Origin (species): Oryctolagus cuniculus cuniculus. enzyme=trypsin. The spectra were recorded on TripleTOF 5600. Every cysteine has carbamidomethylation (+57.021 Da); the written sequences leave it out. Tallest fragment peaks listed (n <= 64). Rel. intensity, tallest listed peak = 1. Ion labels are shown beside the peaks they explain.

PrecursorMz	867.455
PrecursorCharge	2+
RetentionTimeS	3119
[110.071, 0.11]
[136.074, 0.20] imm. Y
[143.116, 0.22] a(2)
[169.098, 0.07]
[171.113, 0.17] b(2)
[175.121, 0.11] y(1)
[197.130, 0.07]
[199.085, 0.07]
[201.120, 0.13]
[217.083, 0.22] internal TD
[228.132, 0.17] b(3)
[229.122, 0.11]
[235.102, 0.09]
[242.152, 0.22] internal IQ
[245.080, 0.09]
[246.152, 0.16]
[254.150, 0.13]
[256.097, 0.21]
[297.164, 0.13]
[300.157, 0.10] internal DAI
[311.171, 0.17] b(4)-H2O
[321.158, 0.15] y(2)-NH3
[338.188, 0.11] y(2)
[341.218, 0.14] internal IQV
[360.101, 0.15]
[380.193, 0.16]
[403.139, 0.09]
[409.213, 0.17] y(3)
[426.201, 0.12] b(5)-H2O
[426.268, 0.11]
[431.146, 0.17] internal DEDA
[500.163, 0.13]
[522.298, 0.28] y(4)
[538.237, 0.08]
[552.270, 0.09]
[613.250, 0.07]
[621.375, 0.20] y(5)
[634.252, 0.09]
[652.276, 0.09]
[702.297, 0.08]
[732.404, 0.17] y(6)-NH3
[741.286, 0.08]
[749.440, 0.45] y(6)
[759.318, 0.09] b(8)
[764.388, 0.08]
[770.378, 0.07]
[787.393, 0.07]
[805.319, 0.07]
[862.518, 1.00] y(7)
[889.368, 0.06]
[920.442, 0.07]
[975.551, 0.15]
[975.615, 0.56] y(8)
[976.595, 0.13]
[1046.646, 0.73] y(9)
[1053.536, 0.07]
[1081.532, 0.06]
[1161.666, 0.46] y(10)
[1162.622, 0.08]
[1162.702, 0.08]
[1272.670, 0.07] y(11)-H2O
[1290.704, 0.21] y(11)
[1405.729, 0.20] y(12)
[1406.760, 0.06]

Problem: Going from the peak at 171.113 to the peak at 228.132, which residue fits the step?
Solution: The peaks are 57.019 apart, matching glycine (G) with residue mass 57.021.

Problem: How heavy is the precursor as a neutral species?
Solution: In daltons, 1732.895, from (m/z − 1.00728) × 2.

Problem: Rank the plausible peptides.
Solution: GLGTDEDAIIQVLAYR
Confidence: confident, 99%

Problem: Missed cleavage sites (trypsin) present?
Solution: No, none.

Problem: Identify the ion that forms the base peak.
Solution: Ion y(7) is the peak at m/z 862.518: the last 7 residues (IQVLAYR), charge 1+.

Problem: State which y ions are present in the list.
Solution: y1, y2, y3, y4, y5, y6, y7, y8, y9, y10, y11 and y12.

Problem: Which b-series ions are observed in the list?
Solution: b2, b3 and b8.